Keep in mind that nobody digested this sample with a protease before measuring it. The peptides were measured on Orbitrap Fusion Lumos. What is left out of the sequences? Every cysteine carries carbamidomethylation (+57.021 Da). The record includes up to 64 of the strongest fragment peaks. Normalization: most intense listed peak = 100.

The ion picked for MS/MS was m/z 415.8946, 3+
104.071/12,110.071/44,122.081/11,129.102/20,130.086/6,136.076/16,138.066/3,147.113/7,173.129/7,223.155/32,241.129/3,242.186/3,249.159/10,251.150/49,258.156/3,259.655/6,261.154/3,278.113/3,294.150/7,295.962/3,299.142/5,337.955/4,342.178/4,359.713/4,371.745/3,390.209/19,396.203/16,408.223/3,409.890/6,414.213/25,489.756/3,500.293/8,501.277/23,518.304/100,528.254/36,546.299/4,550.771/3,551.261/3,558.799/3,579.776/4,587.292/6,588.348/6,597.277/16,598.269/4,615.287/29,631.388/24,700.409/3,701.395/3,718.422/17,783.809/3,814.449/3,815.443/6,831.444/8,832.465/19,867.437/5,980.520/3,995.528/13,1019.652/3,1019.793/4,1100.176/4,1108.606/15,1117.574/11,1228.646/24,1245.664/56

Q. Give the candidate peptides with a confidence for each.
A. HLYNSLTRNK, confident, 99%

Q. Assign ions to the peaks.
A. imm. H = 110.071 | y1-H2O = 129.102 | y1-NH3 = 130.086 | imm. Y = 136.076 | y1 = 147.113 | a2 = 223.155 | b2 = 251.150 | int TR = 258.156 | y4²⁺ = 259.655 | y2 = 261.154 | int YN = 278.113 | b5-H2O²⁺ = 299.142 | y6²⁺ = 359.713 | b3-H2O = 396.203 | y7-NH3²⁺ = 408.223 | precursor-H2O³⁺ = 409.890 | b3 = 414.213 | y8-NH3²⁺ = 489.756 | y4-H2O = 500.293 | y4-NH3 = 501.277 | y4 = 518.304 | b4 = 528.254 | y9-NH3²⁺ = 546.299 | a5 = 587.292 | b5-H2O = 597.277 | b5-NH3 = 598.269 | b5 = 615.287 | y5 = 631.388 | y6-H2O = 700.409 | y6-NH3 = 701.395 | y6 = 718.422 | y7-H2O = 814.449 | y7-NH3 = 815.443 | y7 = 832.465 | y8 = 995.528 | y9 = 1108.606 | precursor = 1245.664

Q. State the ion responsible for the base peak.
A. The peak at m/z 518.304 is y4: the last 4 residues (TRNK), charge 1+.

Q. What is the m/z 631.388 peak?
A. The peak at m/z 631.388 is assigned to y5, which represents the last 5 residues (LTRNK), charge 1+.

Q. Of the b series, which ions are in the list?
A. b2, b3, b4 and b5.